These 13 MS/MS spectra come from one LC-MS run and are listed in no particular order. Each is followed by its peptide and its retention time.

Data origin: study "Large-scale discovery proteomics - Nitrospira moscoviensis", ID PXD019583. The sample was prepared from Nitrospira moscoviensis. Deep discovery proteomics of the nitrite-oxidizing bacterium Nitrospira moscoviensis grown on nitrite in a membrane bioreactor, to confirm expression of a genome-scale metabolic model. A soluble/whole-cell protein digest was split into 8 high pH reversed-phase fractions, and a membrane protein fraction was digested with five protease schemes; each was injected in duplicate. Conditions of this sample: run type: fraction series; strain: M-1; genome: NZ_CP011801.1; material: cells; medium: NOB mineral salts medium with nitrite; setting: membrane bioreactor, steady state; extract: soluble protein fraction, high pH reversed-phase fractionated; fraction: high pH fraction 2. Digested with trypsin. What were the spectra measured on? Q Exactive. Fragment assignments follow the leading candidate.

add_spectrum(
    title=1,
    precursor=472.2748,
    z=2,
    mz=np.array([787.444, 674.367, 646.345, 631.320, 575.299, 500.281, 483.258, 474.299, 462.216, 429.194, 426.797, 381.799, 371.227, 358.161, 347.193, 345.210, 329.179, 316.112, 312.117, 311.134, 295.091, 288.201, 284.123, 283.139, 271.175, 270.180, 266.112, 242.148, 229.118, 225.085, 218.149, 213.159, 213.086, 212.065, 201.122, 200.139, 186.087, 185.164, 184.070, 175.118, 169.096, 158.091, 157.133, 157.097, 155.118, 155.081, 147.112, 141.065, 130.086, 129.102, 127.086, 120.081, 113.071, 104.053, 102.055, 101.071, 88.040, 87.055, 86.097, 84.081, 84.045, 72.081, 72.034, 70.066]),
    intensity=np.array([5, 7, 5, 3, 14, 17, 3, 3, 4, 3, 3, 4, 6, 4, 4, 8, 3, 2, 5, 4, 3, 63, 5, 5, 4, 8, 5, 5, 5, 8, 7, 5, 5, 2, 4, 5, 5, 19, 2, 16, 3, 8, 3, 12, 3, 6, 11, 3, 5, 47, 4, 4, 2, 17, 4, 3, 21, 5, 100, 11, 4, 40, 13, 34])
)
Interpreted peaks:
y1 +K: 147.112
y2 +A: 218.149
y3 +E: 347.193
y4 +D: 462.216
y5 +L: 575.299
y6 +V: 674.367
y7 +L: 787.444
b2 +GV: 157.097
b3 +L: 270.180
y1-17: 130.086
y2-18: 200.139
y2-17: 201.122
y3-18: 329.179
a2: 129.102
int. VL-28: 185.164
int. VL: 213.159
int. LD: 229.118
int. DEA: 316.112
int. LDE: 358.161
int. LDEA: 429.194
V immonium: 72.081
E-18 immonium: 84.045
K-17 immonium: 84.081
L/I immonium: 86.097
D immonium: 88.040
E immonium: 102.055
Best hit: GVLVLDEAK (almost certain)
Retention time: 39.7 min

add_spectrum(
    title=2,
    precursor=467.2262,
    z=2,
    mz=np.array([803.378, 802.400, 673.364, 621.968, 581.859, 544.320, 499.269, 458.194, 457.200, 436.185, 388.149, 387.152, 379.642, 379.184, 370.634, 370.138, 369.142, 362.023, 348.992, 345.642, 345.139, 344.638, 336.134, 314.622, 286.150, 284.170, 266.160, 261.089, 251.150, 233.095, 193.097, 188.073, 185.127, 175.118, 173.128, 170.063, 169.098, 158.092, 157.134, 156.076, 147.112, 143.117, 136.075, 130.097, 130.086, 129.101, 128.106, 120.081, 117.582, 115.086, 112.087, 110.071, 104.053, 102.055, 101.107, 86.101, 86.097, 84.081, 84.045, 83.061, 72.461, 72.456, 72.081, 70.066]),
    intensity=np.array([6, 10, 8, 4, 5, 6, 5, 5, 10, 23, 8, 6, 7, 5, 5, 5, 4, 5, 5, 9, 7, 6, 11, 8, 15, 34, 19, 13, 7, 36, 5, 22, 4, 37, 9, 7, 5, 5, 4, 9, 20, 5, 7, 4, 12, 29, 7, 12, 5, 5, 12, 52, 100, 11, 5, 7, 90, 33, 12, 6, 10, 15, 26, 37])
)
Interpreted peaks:
y1 +K: 147.112
y2 +H: 284.170
y4 +FL: 544.320
y5 +E: 673.364
y6 +E: 802.400
b2 +ME: 261.089
y1-18: 129.101
y1-17: 130.086
y2-18: 266.160
a2: 233.095
int. LH: 251.150
E-18 immonium: 84.045
K-17 immonium: 84.081
L/I immonium: 86.097
K immonium: 101.107
E immonium: 102.055
M immonium: 104.053
H immonium: 110.071
F immonium: 120.081
Best hit: MEEFLHK (almost certain)
Retention time: 23.6 min

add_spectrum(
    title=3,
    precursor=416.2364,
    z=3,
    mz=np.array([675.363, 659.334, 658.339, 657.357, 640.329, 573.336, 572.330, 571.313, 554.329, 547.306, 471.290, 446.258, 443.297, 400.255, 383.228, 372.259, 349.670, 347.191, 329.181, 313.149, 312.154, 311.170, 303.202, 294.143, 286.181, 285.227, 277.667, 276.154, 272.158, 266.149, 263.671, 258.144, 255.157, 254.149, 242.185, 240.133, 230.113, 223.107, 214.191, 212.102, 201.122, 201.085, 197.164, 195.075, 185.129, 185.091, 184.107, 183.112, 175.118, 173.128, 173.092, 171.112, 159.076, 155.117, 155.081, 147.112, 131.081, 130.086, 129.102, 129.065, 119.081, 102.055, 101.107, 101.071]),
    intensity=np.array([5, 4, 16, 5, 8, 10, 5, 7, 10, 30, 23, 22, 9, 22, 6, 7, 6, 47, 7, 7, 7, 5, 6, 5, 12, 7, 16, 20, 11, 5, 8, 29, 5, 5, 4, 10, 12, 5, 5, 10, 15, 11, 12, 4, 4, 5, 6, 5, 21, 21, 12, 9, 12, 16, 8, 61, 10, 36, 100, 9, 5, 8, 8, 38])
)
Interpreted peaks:
y1 +K: 147.112
y2 +E: 276.154
y3 +A: 347.191
y4 +V: 446.258
y5 +T: 547.306
y6 +Q: 675.363
b2 +KI: 242.185
b4 +SA: 400.255
b5 +A: 471.290
y1-18: 129.102
y1-17: 130.086
y2-18: 258.144
y3-18: 329.181
y6-18: 657.357
y6-17: 658.339
b4-17: 383.228
b6-18: 554.329
b6-18(2+): 277.667
a1: 101.107
a2: 214.191
a4: 372.259
a5: 443.297
int. SA-28: 131.081
int. AT-18: 155.081
int. SA: 159.076
int. VA: 171.112
int. AT: 173.092
int. IS-28: 173.128
int. IS-18: 183.112
int. AE: 201.085
int. IS: 201.122
int. TQ-18: 212.102
int. TQ: 230.113
int. ISA-18: 254.149
int. ISA: 272.158
Q immonium: 101.071
E immonium: 102.055
Best hit: KISAATQTVAEK (almost certain)
Retention time: 10.8 min

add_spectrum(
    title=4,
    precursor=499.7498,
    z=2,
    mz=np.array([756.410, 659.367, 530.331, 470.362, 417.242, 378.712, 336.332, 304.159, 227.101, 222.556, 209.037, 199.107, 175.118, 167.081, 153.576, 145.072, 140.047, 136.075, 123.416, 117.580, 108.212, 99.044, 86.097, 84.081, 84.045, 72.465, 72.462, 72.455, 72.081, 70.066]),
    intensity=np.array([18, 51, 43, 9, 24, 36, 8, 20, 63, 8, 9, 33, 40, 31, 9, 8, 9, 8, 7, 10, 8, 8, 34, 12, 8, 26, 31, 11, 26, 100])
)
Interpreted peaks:
y1 +R: 175.118
y2 +E: 304.159
y3 +I: 417.242
y4 +L: 530.331
y5 +E: 659.367
y6(2+) +P: 378.712
a1: 84.045
int. PE-28: 199.107
int. PE: 227.101
P immonium: 70.066
L/I immonium: 86.097
Best hit: [-17.0265]-QMPELIER (almost certain)
Retention time: 69.2 min

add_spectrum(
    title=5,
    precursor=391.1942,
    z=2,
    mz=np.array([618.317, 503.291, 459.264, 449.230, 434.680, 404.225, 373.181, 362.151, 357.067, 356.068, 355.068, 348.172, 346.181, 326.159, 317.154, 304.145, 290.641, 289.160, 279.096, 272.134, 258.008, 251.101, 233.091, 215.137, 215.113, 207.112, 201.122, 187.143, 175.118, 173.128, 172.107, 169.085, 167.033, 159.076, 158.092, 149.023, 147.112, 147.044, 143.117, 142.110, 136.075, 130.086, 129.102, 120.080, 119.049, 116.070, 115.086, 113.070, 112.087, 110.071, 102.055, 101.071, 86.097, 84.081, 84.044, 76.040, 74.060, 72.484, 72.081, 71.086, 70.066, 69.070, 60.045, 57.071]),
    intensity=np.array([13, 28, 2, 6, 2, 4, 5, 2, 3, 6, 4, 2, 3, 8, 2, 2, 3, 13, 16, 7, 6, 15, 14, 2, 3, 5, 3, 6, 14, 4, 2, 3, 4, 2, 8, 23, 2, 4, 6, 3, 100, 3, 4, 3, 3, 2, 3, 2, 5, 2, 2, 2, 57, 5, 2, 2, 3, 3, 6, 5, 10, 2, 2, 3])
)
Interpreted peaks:
y1 +R: 175.118
y3 +GG: 289.160
y5 +IT: 503.291
y6 +D: 618.317
b2 +YD: 279.096
y1-17: 158.092
y2-17: 215.113
y3-17: 272.134
y4-17: 373.181
a2: 251.101
int. TG: 159.076
int. IT-28: 187.143
int. IT: 215.137
T immonium: 74.060
L/I immonium: 86.097
R-17 immonium: 112.087
Y immonium: 136.075
Best hit: YDITGGR (highly likely)
Retention time: 22.5 min

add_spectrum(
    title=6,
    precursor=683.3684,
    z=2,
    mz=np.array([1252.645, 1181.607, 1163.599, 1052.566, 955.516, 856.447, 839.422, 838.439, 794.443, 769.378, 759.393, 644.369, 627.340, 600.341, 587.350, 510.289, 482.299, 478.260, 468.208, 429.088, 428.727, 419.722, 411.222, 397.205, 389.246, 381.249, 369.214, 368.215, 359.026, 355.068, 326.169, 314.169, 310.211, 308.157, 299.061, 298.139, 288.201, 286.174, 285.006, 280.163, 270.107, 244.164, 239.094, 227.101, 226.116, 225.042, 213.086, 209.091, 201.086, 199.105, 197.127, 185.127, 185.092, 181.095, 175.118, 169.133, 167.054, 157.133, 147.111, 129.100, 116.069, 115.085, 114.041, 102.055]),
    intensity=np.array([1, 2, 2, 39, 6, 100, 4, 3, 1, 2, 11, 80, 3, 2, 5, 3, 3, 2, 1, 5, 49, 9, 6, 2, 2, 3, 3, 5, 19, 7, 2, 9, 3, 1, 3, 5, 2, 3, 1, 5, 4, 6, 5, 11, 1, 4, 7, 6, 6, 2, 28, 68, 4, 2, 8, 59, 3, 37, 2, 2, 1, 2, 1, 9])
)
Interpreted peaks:
y1 +R: 175.118
y2 +I: 288.201
y3 +T: 389.246
y5 +PT: 587.350
y6 +G: 644.369
y7 +D: 759.393
y8 +P: 856.447
y8(2+): 428.727
y9 +V: 955.516
y9(2+): 478.260
y10 +P: 1052.566
y11 +E: 1181.607
y12 +A: 1252.645
b2 +LA: 185.127
b3 +E: 314.169
b4 +P: 411.222
b5 +V: 510.289
y6-17: 627.340
y8-18: 838.439
y8-17: 839.422
y8-18(2+): 419.722
y11-18: 1163.599
a2: 157.133
a3: 286.174
int. PV-28: 169.133
int. PT-18: 181.095
int. PD-28: 185.092
int. PV: 197.127
int. PT: 199.105
int. AE: 201.086
int. EP-18: 209.091
int. PD: 213.086
int. EP: 227.101
int. PDG: 270.107
int. AEP: 298.139
int. EPV-18: 308.157
int. EPV: 326.169
int. AEPV: 397.205
int. PDGPT: 468.208
E immonium: 102.055
Best hit: LAEPVPDGPTTIR (almost certain)
Retention time: 45.6 min

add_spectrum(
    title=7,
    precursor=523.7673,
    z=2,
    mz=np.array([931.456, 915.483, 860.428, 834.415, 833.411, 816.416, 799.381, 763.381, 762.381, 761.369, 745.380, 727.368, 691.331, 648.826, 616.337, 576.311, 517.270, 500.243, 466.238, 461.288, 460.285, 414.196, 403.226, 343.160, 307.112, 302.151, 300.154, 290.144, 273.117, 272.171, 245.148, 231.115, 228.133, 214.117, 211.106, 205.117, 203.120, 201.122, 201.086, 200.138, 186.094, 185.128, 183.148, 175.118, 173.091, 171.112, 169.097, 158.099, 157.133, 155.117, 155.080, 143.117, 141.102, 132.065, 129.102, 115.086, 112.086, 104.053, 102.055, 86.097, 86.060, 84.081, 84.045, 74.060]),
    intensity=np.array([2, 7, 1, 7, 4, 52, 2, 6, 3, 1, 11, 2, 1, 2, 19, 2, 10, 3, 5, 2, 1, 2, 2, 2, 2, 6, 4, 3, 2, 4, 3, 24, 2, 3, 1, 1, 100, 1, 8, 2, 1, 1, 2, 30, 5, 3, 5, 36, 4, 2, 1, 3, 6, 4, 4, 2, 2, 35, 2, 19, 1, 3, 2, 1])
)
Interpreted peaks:
y1 +R: 175.118
y2 +D: 290.144
y3 +I: 403.226
y4 +N: 517.270
y5 +V: 616.337
y6 +E: 745.380
y7 +A: 816.416
y8 +V: 915.483
b2 +MV: 231.115
b3 +A: 302.151
y2-17: 273.117
y4-17: 500.243
y6-18: 727.368
a2: 203.120
int. VA-28: 143.117
int. VA: 171.112
int. AE-28: 173.091
int. NI-28: 200.138
int. AE: 201.086
int. VN: 214.117
int. NI: 228.133
int. VAE: 300.154
int. EVN: 343.160
int. AEVN: 414.196
E-18 immonium: 84.045
L/I immonium: 86.097
E immonium: 102.055
M immonium: 104.053
R-17 immonium: 112.086
Best hit: MVAEVNIDR (almost certain)
Retention time: 35.4 min

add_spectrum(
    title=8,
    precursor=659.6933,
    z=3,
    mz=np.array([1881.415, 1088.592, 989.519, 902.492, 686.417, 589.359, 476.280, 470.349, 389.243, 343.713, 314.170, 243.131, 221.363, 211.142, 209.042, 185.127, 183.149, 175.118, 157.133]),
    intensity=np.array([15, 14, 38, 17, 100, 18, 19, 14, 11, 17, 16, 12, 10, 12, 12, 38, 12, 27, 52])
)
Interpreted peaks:
y1 +R: 175.118
y3 +LT: 389.243
y4 +S: 476.280
y5 +L: 589.359
y6 +P: 686.417
y6(2+): 343.713
y8 +SE: 902.492
y9 +S: 989.519
y10 +V: 1088.592
b2 +AI: 185.127
a2: 157.133
int. PL-28: 183.149
int. PL: 211.142
int. LE: 243.131
int. LEA: 314.170
Best hit: AILEAMLFVSSEPLSLTR (almost certain)
Retention time: 103.2 min

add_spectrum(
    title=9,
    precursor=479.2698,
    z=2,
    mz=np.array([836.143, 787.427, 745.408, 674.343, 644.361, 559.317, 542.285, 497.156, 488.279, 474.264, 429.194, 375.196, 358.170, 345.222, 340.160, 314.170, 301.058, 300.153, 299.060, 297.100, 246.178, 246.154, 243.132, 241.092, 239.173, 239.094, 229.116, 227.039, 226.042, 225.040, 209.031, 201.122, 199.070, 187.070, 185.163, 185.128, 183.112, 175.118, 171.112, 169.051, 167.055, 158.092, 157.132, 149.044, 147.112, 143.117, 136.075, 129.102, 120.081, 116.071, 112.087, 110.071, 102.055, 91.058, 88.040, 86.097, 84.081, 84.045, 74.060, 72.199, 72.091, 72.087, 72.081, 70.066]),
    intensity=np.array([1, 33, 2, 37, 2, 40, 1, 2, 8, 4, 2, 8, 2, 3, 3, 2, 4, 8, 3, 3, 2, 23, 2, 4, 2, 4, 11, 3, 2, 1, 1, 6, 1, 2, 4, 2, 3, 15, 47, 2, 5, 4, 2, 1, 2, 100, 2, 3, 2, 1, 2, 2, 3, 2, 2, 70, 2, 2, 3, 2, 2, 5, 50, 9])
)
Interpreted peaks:
y1 +R: 175.118
y2 +A: 246.154
y3 +E: 375.196
y4 +L: 488.279
y5 +A: 559.317
y6 +D: 674.343
y7 +L: 787.427
b2 +AV: 171.112
y1-17: 158.092
y3-17: 358.170
y5-17: 542.285
a2: 143.117
int. AL-28: 157.132
int. AL: 185.128
int. DA: 187.070
int. LD-28: 201.122
int. LD: 229.116
int. LE: 243.132
int. LDA: 300.153
int. ALE: 314.170
int. DALE: 429.194
V immonium: 72.081
E-18 immonium: 84.045
L/I immonium: 86.097
D immonium: 88.040
E immonium: 102.055
R-17 immonium: 112.087
Best hit: AVLDALEAR (almost certain)
Retention time: 47.5 min

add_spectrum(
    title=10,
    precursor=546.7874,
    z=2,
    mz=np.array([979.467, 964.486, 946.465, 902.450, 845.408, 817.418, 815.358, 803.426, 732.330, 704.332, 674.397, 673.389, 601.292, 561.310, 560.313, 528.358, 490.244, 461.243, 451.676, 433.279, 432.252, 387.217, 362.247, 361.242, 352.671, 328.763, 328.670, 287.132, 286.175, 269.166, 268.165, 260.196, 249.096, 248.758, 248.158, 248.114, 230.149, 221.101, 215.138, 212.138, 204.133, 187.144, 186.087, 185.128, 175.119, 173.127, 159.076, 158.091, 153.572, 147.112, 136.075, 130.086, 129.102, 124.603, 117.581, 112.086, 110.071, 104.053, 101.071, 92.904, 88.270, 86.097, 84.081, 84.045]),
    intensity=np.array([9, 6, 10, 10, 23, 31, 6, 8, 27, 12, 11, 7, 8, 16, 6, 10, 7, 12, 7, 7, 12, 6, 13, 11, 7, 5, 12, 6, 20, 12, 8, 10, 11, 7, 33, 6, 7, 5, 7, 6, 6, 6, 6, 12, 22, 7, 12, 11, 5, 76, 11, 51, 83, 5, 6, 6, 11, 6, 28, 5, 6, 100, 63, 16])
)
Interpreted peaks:
y1 +K: 147.112
y2 +T: 248.158
y3 +L: 361.242
y8(2+): 490.244
b5: 601.292
b6 +M: 732.330
b7 +L: 845.408
b8 +T: 946.465
y1-18: 129.102
y1-17: 130.086
y2-18: 230.149
a2: 173.127
a6: 704.332
a7: 817.418
E-18 immonium: 84.045
K-17 immonium: 84.081
L/I immonium: 86.097
M immonium: 104.053
R-17 immonium: 112.086
Best hit: LSDREMLTK (almost certain)
Retention time: 20.1 min

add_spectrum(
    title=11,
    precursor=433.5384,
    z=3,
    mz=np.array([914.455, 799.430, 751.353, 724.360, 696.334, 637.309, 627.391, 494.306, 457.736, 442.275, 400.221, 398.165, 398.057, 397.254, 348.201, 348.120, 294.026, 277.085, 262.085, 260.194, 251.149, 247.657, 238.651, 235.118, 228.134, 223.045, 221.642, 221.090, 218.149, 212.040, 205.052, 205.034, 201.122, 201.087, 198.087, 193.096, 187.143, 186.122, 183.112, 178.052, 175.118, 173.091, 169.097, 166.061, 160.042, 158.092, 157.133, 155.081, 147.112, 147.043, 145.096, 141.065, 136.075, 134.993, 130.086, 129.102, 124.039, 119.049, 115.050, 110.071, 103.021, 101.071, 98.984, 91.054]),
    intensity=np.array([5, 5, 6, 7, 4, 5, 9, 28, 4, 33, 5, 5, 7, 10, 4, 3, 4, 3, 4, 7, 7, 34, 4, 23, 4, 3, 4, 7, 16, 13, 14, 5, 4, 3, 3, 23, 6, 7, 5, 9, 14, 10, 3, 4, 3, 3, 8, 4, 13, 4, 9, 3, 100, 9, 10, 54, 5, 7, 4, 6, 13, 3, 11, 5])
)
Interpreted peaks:
y1 +K: 147.112
y2 +I: 260.194
y3 +H: 397.254
y4 +P: 494.306
y4(2+): 247.657
y6 +DD: 724.360
b2 +GG: 115.050
b3 +M[+15.9949]: 262.085
y1-18: 129.102
y1-17: 130.086
b3-64: 198.087
b5-64: 398.165
H immonium: 110.071
Best hit: GGM[+15.9949]EALDDPHIK (almost certain)
Retention time: 24.0 min

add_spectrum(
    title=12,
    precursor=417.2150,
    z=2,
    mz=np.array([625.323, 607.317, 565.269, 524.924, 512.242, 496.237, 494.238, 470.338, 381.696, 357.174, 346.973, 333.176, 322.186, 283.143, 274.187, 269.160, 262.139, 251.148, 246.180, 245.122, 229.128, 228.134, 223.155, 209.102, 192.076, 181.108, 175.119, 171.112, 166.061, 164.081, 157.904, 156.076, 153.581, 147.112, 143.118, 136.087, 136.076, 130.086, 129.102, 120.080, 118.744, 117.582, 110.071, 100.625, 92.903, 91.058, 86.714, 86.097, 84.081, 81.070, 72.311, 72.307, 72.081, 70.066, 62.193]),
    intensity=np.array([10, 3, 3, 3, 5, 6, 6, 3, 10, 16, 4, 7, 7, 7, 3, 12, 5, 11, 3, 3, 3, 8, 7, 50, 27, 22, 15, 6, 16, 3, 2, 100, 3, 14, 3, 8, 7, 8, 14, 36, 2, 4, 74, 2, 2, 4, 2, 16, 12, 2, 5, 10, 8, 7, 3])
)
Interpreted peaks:
y1 +H: 156.076
y2 +L: 269.160
y4 +NE: 512.242
y5 +L: 625.323
y6(2+) +H: 381.696
b2 +AH: 209.102
b3 +L: 322.186
b5 +NE: 565.269
y2-18: 251.148
y4-18: 494.238
y5-18: 607.317
a2: 181.108
int. LN: 228.134
int. LNE: 357.174
L/I immonium: 86.097
H immonium: 110.071
Best hit: AHLNELH (almost certain)
Retention time: 7.2 min

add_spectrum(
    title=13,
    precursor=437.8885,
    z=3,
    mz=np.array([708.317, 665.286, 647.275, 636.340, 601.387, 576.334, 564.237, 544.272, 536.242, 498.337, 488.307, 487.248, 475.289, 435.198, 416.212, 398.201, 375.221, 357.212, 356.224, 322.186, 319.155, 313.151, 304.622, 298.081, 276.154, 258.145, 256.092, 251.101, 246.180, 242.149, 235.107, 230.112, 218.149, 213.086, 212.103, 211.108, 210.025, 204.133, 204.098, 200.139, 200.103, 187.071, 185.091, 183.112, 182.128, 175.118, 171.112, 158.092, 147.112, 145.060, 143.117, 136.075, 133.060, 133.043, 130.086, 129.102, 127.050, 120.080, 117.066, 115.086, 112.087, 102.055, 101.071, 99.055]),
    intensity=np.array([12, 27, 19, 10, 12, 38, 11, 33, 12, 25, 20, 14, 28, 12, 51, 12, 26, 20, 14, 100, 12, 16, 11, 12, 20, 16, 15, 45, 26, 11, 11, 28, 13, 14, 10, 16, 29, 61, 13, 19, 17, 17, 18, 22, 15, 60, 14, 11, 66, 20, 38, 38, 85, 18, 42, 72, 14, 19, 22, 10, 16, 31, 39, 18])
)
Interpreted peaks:
y1 +K: 147.112
y2 +V: 246.180
y4 +TQ: 475.289
y5 +T: 576.334
b3 +DYR: 435.198
b4 +E: 564.237
b5 +T: 665.286
y1-18: 129.102
y1-17: 130.086
y3-17: 357.212
b5-18: 647.275
a2: 251.101
a4: 536.242
Q immonium: 101.071
E immonium: 102.055
R-17 immonium: 112.087
Y immonium: 136.075
Best hit: DYRETATTQVK (almost certain)
Retention time: 21.5 min